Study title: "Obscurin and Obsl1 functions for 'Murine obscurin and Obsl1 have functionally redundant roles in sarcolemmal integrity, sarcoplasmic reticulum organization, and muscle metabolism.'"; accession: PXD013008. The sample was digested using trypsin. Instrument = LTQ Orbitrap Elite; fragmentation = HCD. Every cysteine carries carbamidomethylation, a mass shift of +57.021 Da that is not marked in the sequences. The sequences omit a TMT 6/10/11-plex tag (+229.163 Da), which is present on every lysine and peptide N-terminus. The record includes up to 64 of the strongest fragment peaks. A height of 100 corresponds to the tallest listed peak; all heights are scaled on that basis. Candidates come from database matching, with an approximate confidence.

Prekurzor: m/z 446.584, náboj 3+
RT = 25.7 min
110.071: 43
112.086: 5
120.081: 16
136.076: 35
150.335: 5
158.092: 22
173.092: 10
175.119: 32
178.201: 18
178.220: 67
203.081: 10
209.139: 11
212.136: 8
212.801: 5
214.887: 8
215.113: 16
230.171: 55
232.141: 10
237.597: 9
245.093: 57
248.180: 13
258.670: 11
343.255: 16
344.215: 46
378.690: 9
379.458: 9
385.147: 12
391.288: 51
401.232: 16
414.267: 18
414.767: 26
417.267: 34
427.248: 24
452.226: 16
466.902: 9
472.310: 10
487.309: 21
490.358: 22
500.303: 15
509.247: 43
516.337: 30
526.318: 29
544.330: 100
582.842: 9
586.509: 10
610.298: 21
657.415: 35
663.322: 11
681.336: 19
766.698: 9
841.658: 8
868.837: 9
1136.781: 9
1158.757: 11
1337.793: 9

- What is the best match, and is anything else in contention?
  {"NTVIATGGYGR": "very strong"}

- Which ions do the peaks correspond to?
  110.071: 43 ?
112.086: 5 immonium R-NH3
120.081: 16 ?
136.076: 35 immonium Y
150.335: 5 ?
158.092: 22 y1-NH3
173.092: 10 int(AT)
175.119: 32 y1
178.201: 18 ?
178.220: 67 ?
203.081: 10 ?
209.139: 11 ?
212.136: 8 ?
212.801: 5 ?
214.887: 8 ?
215.113: 16 y2-NH3
230.171: 55 tag ion
232.141: 10 y2
237.597: 9 ?
245.093: 57 ?
248.180: 13 ?
258.670: 11 ?
343.255: 16 ?
344.215: 46 b1
378.690: 9 ?
379.458: 9 ?
385.147: 12 ?
391.288: 51 ?
401.232: 16 ?
414.267: 18 ?
414.767: 26 ?
417.267: 34 a2
427.248: 24 b2-H2O
452.226: 16 y4
466.902: 9 ?
472.310: 10 ?
487.309: 21 ?
490.358: 22 ?
500.303: 15 ?
509.247: 43 y5
516.337: 30 a3
526.318: 29 b3-H2O
544.330: 100 b3
582.842: 9 ?
586.509: 10 ?
610.298: 21 y6
657.415: 35 b4
663.322: 11 y7-H2O
681.336: 19 y7
766.698: 9 ?
841.658: 8 ?
868.837: 9 ?
1136.781: 9 ?
1158.757: 11 ?
1337.793: 9 ?

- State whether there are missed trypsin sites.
  There are none.